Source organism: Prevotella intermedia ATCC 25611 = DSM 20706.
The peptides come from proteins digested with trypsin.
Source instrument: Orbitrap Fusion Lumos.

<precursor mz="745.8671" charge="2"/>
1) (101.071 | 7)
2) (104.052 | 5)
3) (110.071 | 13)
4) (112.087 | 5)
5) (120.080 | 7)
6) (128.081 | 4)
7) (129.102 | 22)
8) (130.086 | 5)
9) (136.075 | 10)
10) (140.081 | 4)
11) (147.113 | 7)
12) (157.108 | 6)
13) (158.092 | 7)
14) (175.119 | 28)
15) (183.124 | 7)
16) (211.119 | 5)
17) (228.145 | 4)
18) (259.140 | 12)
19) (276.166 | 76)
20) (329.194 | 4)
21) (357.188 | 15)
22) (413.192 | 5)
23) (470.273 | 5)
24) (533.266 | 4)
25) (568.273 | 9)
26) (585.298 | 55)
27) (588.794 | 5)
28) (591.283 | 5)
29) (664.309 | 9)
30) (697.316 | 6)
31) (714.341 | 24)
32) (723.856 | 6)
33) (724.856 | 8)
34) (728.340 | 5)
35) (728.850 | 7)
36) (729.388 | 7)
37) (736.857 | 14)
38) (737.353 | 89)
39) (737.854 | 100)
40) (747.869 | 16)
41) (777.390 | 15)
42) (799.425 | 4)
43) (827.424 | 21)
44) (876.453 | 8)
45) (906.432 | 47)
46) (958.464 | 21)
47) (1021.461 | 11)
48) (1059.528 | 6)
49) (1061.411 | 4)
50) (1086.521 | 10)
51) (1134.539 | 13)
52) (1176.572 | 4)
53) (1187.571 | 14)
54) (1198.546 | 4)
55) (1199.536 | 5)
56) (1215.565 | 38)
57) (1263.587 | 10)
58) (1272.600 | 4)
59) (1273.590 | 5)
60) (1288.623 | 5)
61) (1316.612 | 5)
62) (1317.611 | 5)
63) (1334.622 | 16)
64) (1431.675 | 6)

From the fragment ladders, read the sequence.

The uncharged mass of the precursor at m/z 745.8671 (2+) is 1489.720 Da.

y ladder as read from the C-terminus, with water plus a proton (19.018) as the base:
y1 175.119: +156.101 = R
y2 276.166: +101.047 = T
y4 533.266: +257.100 = maybe A + W, or C(+57.02) + P, or E + Q; order not shown
y5 664.309: +131.043 = M
y6 777.390: +113.081 = L/I
y7 906.432: +129.042 = E
y8 1021.461: +115.029 = D
y9 1134.539: +113.078 = L/I
y10 1263.587: +129.048 = E
y11 1334.622: +71.035 = A
Step from the last y ion to MH+: 156.10 = R

b ions: N-terminus first, starting mass one proton (1.007):
b2 228.145: +227.138 = maybe A + R, or L/I + N, or Q + V; order not shown
b3 357.188: +129.043 = E
b4 470.273: +113.085 = L/I
b5 585.298: +115.025 = D
b6 714.341: +129.043 = E
b7 827.424: +113.083 = L/I
b8 958.464: +131.040 = M
b9 1086.521: +128.057 = Q
b10 1215.565: +129.044 = E
b11 1316.612: +101.047 = T
Mass difference, last b ion to MH+ minus H2O: 156.10 = R

The peptide comes out as RAELDEIMQETR, calculated mass 1489.719 Da. The masses do not tell L from I, so that choice is not read from the ladders.

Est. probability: 99%
Peaks accounted for:
m/z 175.119: y1
m/z 276.166: y2
m/z 533.266: y4
m/z 664.309: y5
m/z 777.390: y6
m/z 906.432: y7
m/z 1021.461: y8
m/z 1134.539: y9
m/z 1263.587: y10
m/z 1334.622: y11
m/z 228.145: b2
m/z 357.188: b3
m/z 470.273: b4
m/z 585.298: b5
m/z 714.341: b6
m/z 827.424: b7
m/z 958.464: b8
m/z 1086.521: b9
m/z 1215.565: b10
m/z 1316.612: b11
m/z 157.108: y1-H2O
m/z 158.092: y1-NH3
m/z 259.140: y2-NH3
m/z 211.119: b2-NH3
m/z 568.273: b5-NH3
m/z 697.316: b6-NH3
m/z 1198.546: b10-NH3
m/z 329.194: a3
m/z 799.425: a7
m/z 1187.571: a10
m/z 1288.623: a11
m/z 736.857: precursor-H2O²⁺
m/z 737.353: precursor-NH3²⁺
m/z 101.071: immonium Q
m/z 104.052: immonium M
m/z 112.087: immonium R-NH3
m/z 737.854: precursor-NH3²⁺+i
m/z 1317.611: b11+i